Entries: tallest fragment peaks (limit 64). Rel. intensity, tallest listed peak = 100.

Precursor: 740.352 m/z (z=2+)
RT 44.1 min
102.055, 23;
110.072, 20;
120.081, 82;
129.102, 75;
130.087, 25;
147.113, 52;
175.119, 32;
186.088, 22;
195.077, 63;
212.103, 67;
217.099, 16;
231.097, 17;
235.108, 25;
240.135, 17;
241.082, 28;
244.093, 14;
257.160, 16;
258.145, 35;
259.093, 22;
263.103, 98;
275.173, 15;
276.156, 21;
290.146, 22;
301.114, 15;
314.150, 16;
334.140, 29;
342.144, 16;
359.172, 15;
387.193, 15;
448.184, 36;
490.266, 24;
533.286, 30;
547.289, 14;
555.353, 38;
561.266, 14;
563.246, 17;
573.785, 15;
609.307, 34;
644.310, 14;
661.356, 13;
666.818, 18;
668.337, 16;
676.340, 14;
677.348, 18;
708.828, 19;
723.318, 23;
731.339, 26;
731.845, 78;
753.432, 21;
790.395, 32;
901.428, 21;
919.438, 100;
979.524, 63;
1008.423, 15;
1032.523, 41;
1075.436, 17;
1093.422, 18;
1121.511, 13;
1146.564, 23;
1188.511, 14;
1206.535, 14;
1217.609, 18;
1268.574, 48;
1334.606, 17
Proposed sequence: FDANIEEQKEEK, probability 99%
Matched intensity: 56%
Bond coverage: 9 of 11
Taxon: Homo sapiens
Peptide ends: one end was not made by the enzyme
Peak labels: y7 at 919.438; b2 at 263.103; imm. F at 120.081; precursor-17(2+) at 731.845; y1-18 at 129.102; y1 at 147.113; y8 at 1032.523; b4 at 448.184; y2-18 at 258.145; y10(2+) at 609.307; y6 at 790.395; b3 at 334.140; internal EE-18 at 241.082; y1-17 at 130.087; a2 at 235.108; y9 at 1146.564; imm. E at 102.055; internal EE at 259.093; internal AN at 186.088; y2 at 276.156; y7-18 at 901.428; y10 at 1217.609; y11(2+) at 666.818; internal EE-28 at 231.097; internal QK at 257.160; internal DAN at 301.114; y9(2+) at 573.785; b5 at 561.266; y5 at 661.356

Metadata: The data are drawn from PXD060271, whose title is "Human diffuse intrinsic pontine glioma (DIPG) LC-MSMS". Species of origin: Homo sapiens. The sample: material: cells; extract: anti-Flag immunoprecipitation. Digest: trypsin. Mass spectrometer: Q Exactive HF. Fragmentation method: HCD.